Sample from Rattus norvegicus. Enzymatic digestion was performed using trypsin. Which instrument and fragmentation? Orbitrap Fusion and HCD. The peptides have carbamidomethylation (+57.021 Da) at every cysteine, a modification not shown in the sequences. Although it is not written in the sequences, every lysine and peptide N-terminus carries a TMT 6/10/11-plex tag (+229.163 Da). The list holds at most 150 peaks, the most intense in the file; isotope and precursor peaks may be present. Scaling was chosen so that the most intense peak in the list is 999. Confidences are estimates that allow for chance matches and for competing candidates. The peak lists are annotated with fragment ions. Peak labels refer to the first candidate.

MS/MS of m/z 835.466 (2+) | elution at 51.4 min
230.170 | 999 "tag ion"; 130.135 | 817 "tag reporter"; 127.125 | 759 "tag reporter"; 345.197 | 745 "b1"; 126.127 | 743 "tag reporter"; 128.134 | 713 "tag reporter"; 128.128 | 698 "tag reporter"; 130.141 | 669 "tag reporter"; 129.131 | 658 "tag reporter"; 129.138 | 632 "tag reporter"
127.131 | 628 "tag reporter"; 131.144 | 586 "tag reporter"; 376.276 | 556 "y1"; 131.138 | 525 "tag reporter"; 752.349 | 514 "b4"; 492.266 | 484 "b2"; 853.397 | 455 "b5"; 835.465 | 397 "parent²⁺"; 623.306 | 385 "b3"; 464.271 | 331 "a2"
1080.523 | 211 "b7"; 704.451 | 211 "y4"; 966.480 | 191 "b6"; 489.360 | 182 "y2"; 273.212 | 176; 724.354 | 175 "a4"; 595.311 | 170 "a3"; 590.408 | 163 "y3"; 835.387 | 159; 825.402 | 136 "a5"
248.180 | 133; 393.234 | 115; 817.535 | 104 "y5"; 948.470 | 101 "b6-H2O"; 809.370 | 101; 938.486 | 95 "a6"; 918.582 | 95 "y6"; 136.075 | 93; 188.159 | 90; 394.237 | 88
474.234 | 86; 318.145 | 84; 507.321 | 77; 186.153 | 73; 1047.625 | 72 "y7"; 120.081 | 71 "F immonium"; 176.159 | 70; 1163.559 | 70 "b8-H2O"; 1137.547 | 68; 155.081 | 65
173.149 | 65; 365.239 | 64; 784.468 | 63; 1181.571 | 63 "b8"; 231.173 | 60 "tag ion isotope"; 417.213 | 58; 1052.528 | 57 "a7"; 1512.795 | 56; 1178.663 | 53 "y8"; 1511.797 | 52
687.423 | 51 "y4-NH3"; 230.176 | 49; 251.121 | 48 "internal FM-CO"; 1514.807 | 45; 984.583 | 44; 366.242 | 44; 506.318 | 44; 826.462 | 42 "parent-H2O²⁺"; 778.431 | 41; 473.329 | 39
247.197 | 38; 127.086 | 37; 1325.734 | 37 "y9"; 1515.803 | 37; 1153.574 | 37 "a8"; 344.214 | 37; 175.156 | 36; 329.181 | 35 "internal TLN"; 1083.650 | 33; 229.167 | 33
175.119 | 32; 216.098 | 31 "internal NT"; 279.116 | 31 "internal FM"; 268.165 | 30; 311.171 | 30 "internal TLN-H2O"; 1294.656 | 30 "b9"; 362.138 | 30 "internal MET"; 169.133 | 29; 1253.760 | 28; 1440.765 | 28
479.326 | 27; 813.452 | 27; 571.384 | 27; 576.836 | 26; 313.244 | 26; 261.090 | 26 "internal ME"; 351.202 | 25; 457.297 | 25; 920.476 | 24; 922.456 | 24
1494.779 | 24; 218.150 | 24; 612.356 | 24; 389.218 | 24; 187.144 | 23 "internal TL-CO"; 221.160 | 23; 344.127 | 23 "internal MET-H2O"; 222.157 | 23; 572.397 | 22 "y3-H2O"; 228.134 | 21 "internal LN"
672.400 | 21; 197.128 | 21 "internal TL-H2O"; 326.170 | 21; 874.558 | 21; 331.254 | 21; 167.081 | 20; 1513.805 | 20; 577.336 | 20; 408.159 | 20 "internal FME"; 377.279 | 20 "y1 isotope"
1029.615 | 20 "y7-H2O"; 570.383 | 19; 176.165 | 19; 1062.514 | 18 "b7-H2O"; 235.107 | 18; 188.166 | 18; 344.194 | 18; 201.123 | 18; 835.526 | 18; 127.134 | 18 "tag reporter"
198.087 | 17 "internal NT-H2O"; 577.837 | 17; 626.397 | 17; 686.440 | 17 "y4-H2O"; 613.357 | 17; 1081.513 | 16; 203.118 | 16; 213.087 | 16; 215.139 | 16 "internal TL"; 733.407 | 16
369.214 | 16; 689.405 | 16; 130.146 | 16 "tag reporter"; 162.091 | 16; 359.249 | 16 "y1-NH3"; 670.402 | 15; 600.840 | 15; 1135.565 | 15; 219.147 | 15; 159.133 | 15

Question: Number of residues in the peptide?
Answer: The peptide is 10 residues long.

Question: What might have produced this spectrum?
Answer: DFMETLNTLK
Probability: 0.99
Other possibilities: none

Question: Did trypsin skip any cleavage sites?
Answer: No site was missed.

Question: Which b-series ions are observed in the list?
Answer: b1, b2, b3, b4, b5, b6, b7, b8 and b9.

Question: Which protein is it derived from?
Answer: Kinesin-like protein KIF21B (Kif21b, F1M5N7), residues 354 to 363 (shared; other genes: 2).

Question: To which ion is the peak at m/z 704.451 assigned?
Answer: The ion y4 gives the peak at m/z 704.451; it corresponds to the last 4 residues (NTLK), charge 1+.